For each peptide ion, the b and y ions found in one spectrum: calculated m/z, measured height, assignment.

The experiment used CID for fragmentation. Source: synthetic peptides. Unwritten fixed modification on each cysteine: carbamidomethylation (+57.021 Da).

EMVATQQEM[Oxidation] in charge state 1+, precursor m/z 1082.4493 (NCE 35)
360.159	1	b3+
423.154	48	y3+
431.196	4	b4+
532.244	8	b5+
551.213	44	y4+
652.261	100	y5+
660.302	27	b6+
723.298	86	y6+
788.361	56	b7+
822.366	66	y7+
917.403	91	b8+
953.407	3	y8+

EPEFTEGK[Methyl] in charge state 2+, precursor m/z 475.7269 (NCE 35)
161.128	2	y1+
218.150	49	y2+
347.193	48	y3+
362.679	17	y6++
448.240	100	y4+
595.309	30	y5+
724.351	12	y6+
733.304	5	b6+
821.404	1	y7+

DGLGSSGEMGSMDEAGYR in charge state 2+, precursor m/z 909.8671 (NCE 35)
286.140	2	b3+
338.182	3	y2+
343.161	2	b4+
395.204	22	y3+
430.193	4	b5+
466.241	21	y4+
517.225	5	b6+
558.726	1	y10++
574.247	2	b7+
595.283	23	y5+
651.758	3	y12++
695.274	5	y13++
703.289	18	b8+
710.310	33	y6+
738.790	8	y14++
767.301	43	y15++
823.843	13	y16++
834.330	25	b9+
841.351	32	y7+
852.354	14	y17++
891.351	42	b10+
928.383	25	y8+
978.383	5	b11+
985.404	100	y9+
1109.424	7	b12+
1116.445	72	y10+
1224.451	10	b13+
1245.487	19	y11+
1302.509	37	y12+
1353.493	10	b14+
1389.541	30	y13+
1424.530	12	b15+
1476.573	7	y14+
1481.552	2	b16+
1533.594	9	y15+
1644.615	8	b17+

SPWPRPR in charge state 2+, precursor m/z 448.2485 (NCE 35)
175.119	17	y1+
185.092	11	b2+
263.166	27	y4++
272.172	23	y2+
312.666	2	b5++
356.206	95	y5++
361.193	2	b6++
371.171	26	b3+
404.732	44	y6++
428.273	12	y3+
468.224	1	b4+
525.326	100	y4+
624.325	14	b5+
711.405	15	y5+
721.378	12	b6+

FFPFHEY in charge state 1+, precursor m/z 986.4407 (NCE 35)
295.144	1	b2+
448.183	15	y3+
595.251	2	y4+
676.324	22	b5+
692.304	100	y5+
805.367	55	b6+
839.372	3	y6+

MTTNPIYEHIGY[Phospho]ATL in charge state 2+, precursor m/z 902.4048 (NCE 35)
334.143	3	b3+
448.186	15	b4+
544.247	3	b9++
545.239	4	b5+
547.216	3	y4+
573.747	1	y9++
604.238	14	y5+
629.300	5	b11++
630.289	3	y10++
658.323	23	b6+
678.815	14	y11++
717.322	7	y6+
735.837	4	y12++
750.815	59	b12++
786.334	100	b13++
821.386	14	b7+
836.885	96	y14++
854.381	33	y7+
950.429	10	b8+
983.423	18	y8+
1087.488	15	b9+
1146.487	54	y9+
1200.572	24	b10+
1257.593	27	b11+
1259.571	8	y10+
1356.624	90	y11+
1470.667	12	y12+
1500.623	38	b12+
1571.660	39	b13+

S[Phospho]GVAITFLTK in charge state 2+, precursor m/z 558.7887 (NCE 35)
248.160	4	y2+
324.096	74	b3+
361.245	3	y3+
395.133	14	b4+
508.217	2	b5+
508.313	38	y4+
609.264	55	b6+
722.445	29	y6+
793.482	100	y7+
869.417	3	b8+
970.465	3	b9+

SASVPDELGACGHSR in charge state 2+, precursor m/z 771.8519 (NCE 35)
246.108	3	b3+
262.151	2	y2+
345.177	3	b4+
399.210	2	y3+
456.231	6	y4+
493.727	3	y9++
551.241	1	y10++
557.257	2	b6+
599.767	78	y11++
616.262	10	y5+
641.280	2	b13++
649.301	15	y12++
684.796	2	b14++
686.299	2	b7+
687.299	6	y6+
692.817	22	y13++
728.336	4	y14++
744.321	27	y7+
799.383	1	b8+
856.405	3	b9+
857.405	12	y8+
927.442	1	b10+
986.447	12	y9+
1087.472	1	b11+
1101.474	3	y10+
1198.527	100	y11+
1281.553	3	b13+
1368.585	2	b14+